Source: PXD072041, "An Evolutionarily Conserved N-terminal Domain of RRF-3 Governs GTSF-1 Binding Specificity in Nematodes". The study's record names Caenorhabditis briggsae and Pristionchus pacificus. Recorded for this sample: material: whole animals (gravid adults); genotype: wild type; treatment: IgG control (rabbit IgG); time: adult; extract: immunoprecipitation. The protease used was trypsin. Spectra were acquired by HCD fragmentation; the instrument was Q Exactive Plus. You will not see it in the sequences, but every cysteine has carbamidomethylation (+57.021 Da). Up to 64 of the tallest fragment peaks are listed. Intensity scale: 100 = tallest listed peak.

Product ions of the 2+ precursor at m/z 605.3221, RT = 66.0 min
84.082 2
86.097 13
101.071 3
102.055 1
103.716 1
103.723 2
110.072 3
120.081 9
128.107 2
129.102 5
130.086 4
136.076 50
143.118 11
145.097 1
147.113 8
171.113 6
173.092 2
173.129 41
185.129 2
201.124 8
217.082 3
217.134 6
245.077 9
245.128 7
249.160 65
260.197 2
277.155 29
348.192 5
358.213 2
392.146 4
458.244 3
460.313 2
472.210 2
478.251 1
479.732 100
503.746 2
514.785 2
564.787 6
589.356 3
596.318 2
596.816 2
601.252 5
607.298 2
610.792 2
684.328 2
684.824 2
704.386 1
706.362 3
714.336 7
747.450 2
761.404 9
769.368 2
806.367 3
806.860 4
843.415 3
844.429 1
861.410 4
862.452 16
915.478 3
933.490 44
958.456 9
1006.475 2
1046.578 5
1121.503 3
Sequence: YLATGDESLLK (firm)
PTMs: none
Mass error: +0.6 ppm
Bonds covered: 9 of 10
Source protein: Uncharacterized protein (WBGene00103107, A0A454XRW9)
Protein's organism: Pristionchus pacificus
Observed mass: 1208.630 Da
Stretches of unproven order: S8-L9
Assigned peaks:
m/z 147.113: y1
m/z 260.197: y2
m/z 460.313: y4
m/z 589.356: y5
m/z 704.386: y6
m/z 761.404: y7
m/z 862.452: y8
m/z 933.490: y9
m/z 1046.578: y10
m/z 277.155: b2
m/z 348.192: b3
m/z 129.102: y1-H2O
m/z 130.086: y1-NH3
m/z 915.478: y9-H2O
m/z 458.244: y9-H2O^2+
m/z 514.785: y10-H2O^2+
m/z 249.160: a2
m/z 596.318: p-H2O^2+
m/z 145.097: int(AT-CO)
m/z 173.092: int(AT)
m/z 173.129: int(SL-CO)
m/z 185.129: int(LA)
m/z 201.124: int(SL)
m/z 217.082: int(ES)
m/z 245.077: int(DE)
m/z 84.082: Imm-K-NH3
m/z 86.097: Imm-L/I
m/z 102.055: Imm-E
m/z 136.076: Imm-Y
m/z 596.816: p-H2O^2+ isotope